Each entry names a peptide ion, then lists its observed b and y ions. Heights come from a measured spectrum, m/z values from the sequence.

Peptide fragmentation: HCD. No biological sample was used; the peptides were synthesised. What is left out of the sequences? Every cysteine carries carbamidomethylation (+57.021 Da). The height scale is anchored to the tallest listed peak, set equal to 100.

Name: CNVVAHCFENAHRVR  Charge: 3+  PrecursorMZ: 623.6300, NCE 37
175.119	35	y1
274.187	6	y2
275.081	83	b2
374.149	36	b3
376.717	4	y6^2+
514.773	14	y8^2+
594.788	35	y9^2+
663.318	50	y10^2+
698.836	100	y11^2+
748.370	74	y12^2+
752.427	5	y6
797.905	39	y13^2+
854.926	6	y14^2+
1028.538	8	y8

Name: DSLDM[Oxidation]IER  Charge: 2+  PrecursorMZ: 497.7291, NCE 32
175.119	25	y1
203.066	28	b2
282.644	2	y4^2+
304.162	19	y2
316.150	3	b3
340.158	4	y5^2+
396.700	15	y6^2+
417.246	24	y3
431.177	4	b4
440.216	1	y7^2+
564.281	33	y4
578.213	2	b5
679.308	100	y5
691.297	1	b6
792.392	26	y6
879.424	1	y7

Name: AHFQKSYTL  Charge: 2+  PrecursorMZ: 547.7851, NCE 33
132.102	7	y1
209.103	100	b2
233.150	23	y2
306.666	1	b5^2+
350.182	1	b6^2+
356.172	23	b3
431.714	3	b7^2+
482.238	3	b8^2+
483.245	1	y4
484.230	12	b4
512.267	22	y8^2+
611.340	13	y5
612.325	7	b5
699.357	4	b6
739.398	5	y6
862.421	3	b7
886.467	18	y7
963.468	2	b8
1023.526	1	y8